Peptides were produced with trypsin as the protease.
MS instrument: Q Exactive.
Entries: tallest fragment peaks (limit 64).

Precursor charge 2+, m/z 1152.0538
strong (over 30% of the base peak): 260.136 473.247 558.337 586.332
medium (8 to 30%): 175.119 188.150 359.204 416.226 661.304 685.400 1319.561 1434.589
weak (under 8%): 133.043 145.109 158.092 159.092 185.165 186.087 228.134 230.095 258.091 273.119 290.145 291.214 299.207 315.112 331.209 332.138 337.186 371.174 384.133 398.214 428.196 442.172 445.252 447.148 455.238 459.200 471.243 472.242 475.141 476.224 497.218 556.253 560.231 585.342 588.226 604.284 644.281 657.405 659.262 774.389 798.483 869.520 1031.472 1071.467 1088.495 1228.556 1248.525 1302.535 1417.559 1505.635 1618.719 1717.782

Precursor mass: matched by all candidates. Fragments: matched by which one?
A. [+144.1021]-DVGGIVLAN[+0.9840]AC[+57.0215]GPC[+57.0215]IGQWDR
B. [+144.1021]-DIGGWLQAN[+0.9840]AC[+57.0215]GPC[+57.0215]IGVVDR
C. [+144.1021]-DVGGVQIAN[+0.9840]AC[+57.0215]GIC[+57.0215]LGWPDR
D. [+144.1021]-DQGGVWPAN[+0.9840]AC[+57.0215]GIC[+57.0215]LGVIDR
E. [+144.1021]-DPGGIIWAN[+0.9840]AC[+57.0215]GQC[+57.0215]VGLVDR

The answer is A, [+144.1021]-DVGGIVLAN[+0.9840]AC[+57.0215]GPC[+57.0215]IGQWDR. The number of matched b and y ions is 22 for A, 3 for B, 6 for C, 3 for D and 3 for E.

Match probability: 99%
Peak annotations: C(cam) immonium at 133.043, tag ion at 145.109, y1-NH3 at 158.092, W immonium at 159.092, y1 at 175.119, int GQ at 186.087, int GGI at 228.134, int PC[+57.0215]-CO at 230.095, int PC[+57.0215] at 258.091, b1 at 260.136, y2-NH3 at 273.119, y2 at 290.145, int C[+57.0215]GP at 315.112, a2 at 331.209, b2 at 359.204, int PC[+57.0215]I at 371.174, b3-H2O at 398.214, b3 at 416.226, int GPC[+57.0215]I at 428.196, a4 at 445.252, b4-H2O at 455.238, y3-NH3 at 459.200, b4 at 473.247, int C[+57.0215]GPC[+57.0215] at 475.141, y3 at 476.224, int PC[+57.0215]IGQ at 556.253, a5 at 558.337, b5 at 586.332, y4 at 604.284, y5-NH3 at 644.281, a6 at 657.405, y5 at 661.304, b6 at 685.400, y6 at 774.389, b7 at 798.483, b8 at 869.520, y8 at 1031.472, y9-NH3 at 1071.467, y9 at 1088.495, y10 at 1248.525, y11-NH3 at 1302.535, y11 at 1319.561, y12-NH3 at 1417.559, y12 at 1434.589, y13 at 1505.635, y14 at 1618.719, y15 at 1717.782